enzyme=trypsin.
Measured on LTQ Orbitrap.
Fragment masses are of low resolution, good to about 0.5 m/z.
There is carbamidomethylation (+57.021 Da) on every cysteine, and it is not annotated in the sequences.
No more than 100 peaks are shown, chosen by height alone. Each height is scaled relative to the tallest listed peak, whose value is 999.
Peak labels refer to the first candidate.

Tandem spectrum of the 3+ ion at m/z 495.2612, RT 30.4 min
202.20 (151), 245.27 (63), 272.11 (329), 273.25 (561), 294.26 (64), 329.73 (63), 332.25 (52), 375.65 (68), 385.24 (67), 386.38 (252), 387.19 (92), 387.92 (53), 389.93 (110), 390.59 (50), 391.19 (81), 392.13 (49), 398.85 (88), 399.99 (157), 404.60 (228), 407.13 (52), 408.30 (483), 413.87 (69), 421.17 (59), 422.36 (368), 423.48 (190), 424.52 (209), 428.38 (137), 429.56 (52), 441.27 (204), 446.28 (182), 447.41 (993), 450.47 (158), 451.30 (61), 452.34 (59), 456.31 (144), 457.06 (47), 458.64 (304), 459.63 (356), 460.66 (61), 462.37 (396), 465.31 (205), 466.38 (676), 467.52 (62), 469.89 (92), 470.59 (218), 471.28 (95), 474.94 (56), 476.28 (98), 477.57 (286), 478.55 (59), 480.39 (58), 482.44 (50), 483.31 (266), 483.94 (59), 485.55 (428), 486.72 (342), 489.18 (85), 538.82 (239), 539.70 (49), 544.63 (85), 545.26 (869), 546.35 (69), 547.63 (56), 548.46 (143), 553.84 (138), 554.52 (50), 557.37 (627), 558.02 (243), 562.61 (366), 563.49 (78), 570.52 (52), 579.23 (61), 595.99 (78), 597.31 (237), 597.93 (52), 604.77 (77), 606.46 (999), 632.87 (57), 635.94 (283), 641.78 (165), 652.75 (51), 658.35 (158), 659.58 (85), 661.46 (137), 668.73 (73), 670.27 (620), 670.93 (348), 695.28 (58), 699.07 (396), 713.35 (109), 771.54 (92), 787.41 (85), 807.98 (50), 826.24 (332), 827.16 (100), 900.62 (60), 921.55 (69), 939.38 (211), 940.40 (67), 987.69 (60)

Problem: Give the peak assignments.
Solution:
y2 +LR[+6.0201] 294.26
y3 +N 408.30
y4 +H 545.26
y5 +I 658.35
y6 +L 771.54
y6 2+ 386.38
y7 +E 900.62
y8 +S 987.69
y9 2+ +H 562.61
y10 2+ +S 606.46
y11 2+ +A 641.78
y11 3+ 428.38
y12 2+ +G 670.27
y12 3+ 447.41
y13 2+ +G 699.07
y13 3+ 466.38
b3 +SGG 202.20
b8 713.35
b9 +L 826.24
b9 2+ 413.87
b10 +I 939.38
b10 2+ 470.59
b11 2+ +H 538.82
b12 2+ +N 595.99
y3-NH3 391.19
b4 or y4 2+ 273.25
y10 3+ or b9-H2O 2+ 404.60
y4 13C 546.35
b9 13C 827.16
b10 13C 940.40

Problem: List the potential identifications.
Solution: SGGASHSELIHNLR[+6.0201]
How sure: 0.99